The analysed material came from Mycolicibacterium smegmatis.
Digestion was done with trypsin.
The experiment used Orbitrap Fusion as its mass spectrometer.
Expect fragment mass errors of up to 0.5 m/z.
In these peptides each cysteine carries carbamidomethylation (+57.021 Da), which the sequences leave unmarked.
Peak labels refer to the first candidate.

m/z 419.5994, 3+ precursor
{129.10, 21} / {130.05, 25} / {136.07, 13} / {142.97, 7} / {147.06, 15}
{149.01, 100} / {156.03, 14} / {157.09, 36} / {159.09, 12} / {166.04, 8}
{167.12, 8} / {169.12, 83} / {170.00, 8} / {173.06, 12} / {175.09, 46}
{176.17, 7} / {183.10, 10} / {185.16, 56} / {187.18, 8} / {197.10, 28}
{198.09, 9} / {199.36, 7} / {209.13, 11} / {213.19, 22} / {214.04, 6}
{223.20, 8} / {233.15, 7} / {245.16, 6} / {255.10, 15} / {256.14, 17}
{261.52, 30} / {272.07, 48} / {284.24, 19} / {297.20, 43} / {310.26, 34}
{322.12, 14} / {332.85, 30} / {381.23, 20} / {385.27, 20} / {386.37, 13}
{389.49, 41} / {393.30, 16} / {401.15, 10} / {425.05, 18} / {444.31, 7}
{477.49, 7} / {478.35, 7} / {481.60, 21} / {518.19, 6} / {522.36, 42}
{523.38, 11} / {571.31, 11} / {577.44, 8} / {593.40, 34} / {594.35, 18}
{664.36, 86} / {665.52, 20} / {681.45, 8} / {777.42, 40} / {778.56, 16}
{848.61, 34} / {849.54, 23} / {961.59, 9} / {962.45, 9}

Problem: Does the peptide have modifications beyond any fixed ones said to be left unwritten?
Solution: No modifications to list.

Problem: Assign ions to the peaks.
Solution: 175.09 is y1 | 272.07 is y2 | 385.27 is y3 | 522.36 is y4 | 664.36 is y6 | 777.42 is y7 | 389.49 is y7 2+ | 848.61 is y8 | 425.05 is y8 2+ | 961.59 is y9 | 481.60 is y9 2+ | 197.10 is b2 | 297.20 is b6 2+ | 157.09 is y1-H2O | 255.10 is y2-NH3 | 169.12 is a2 | 332.85 is y6 2+ or b7 2+ | 593.40 is y5 or b6 | 523.38 is y4 iso1 | 665.52 is y6 iso1 | 778.56 is y7 iso1 | 849.54 is y8 iso1

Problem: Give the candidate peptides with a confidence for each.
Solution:
1. VPVLAIAAHIPR | 0.99

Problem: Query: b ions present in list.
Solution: b2 and b6.

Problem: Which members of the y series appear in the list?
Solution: y1, y2, y3, y4, y6, y7, y8 and y9.

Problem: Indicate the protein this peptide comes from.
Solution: Pyruvate dehydrogenase [ubiquinone] (poxB, A0QZB5), residues 92 to 103.